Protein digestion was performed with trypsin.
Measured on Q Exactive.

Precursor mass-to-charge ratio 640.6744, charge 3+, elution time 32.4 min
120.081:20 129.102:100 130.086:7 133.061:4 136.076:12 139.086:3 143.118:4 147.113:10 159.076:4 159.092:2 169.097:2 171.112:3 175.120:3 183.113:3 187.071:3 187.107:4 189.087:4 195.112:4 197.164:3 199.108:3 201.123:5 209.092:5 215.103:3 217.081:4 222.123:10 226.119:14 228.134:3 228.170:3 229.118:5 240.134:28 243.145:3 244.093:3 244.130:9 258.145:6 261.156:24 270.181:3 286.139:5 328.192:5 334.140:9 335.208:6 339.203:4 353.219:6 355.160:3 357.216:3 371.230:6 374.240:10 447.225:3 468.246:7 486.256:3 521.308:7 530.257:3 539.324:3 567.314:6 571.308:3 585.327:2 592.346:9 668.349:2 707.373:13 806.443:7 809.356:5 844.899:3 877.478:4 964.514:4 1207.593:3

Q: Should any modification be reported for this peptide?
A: None.

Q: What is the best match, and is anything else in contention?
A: EKLDVKDQSAVDAFLNK, 99%

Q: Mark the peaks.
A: imm. F at 120.081, y1-H2O at 129.102, y1-NH3 at 130.086, AV-CO internal at 143.118, y1 at 147.113, SA internal at 159.076, AV internal at 171.112, DA internal at 187.071, DV-CO internal at 187.107, LD-CO internal at 201.123, DV internal at 215.103, LN internal at 228.134, VK internal at 228.170, LD internal at 229.118, b2-H2O at 240.134, y2-H2O at 243.145, DQ internal at 244.093, y2-NH3 at 244.130, b2 at 258.145, y2 at 261.156, AVD internal at 286.139, DAF internal at 334.140, b3-H2O at 353.219, b6(2+) at 357.216, b3 at 371.230, y3 at 374.240, DAFL internal at 447.225, b4-H2O at 468.246, b4 at 486.256, y4 at 521.308, b5-H2O at 567.314, b5 at 585.327, y5 at 592.346, y12(2+) at 668.349, y6 at 707.373, y7 at 806.443, y8 at 877.478, y9 at 964.514, y11 at 1207.593